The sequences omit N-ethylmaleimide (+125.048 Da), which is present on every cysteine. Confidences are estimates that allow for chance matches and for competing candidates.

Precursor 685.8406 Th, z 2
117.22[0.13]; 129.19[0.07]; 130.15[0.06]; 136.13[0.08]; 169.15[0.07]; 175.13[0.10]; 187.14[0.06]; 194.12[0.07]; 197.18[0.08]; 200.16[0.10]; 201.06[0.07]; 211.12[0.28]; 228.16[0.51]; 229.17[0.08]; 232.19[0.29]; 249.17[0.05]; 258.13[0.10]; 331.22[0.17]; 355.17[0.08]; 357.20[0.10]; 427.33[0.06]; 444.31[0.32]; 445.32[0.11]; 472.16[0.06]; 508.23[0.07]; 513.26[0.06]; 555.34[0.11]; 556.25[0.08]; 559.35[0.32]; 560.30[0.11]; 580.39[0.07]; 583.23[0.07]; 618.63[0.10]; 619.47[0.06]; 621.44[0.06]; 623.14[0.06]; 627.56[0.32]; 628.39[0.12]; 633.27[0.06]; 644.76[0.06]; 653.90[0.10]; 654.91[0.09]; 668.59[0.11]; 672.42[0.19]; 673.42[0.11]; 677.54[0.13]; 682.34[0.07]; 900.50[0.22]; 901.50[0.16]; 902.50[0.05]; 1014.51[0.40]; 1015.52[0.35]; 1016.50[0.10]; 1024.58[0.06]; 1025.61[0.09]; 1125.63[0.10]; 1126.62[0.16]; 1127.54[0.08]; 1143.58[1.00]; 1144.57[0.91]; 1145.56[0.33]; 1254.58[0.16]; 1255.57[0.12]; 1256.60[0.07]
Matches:
* VQENCIDLVGR | 99%
Modifications: only the fixed ones; Calculated monoisotopic mass: 1369.6660 Da; Intensity explained: 65%; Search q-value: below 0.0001; Neutral mass: 1369.667 Da
Marked peaks: 175.13 = y(1); 200.16 = a(2); 211.12 = b(2)-NH3; 228.16 = b(2); 232.19 = y(2); 331.22 = y(3); 357.20 = b(3); 427.33 = y(4)-NH3; 444.31 = y(4); 445.32 = y(4) M+1; 559.35 = y(5); 560.30 = y(5) M+1; 627.56 = y(10)-H2O²⁺; 672.42 = y(6); 673.42 = y(6) M+1; 682.34 = b(5)-NH3; 900.50 = y(7); 901.50 = y(7) M+1; 1014.51 = y(8); 1125.63 = y(9)-H2O; 1126.62 = y(9)-NH3; 1127.54 = y(9)-NH3 M+1; 1143.58 = y(9); 1144.57 = y(9) M+1; 1254.58 = y(10)-NH3; 1255.57 = y(10)-NH3 M+1

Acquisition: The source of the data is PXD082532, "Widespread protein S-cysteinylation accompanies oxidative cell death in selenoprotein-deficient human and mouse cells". The study covers Homo sapiens and Mus musculus. Experimental condition: extract: in-gel tryptic digest. Digest: trypsin. Acquisition details: instrument Orbitrap Fusion Lumos, fragmentation HCD. Fragment m/z values are accurate only to about 0.5.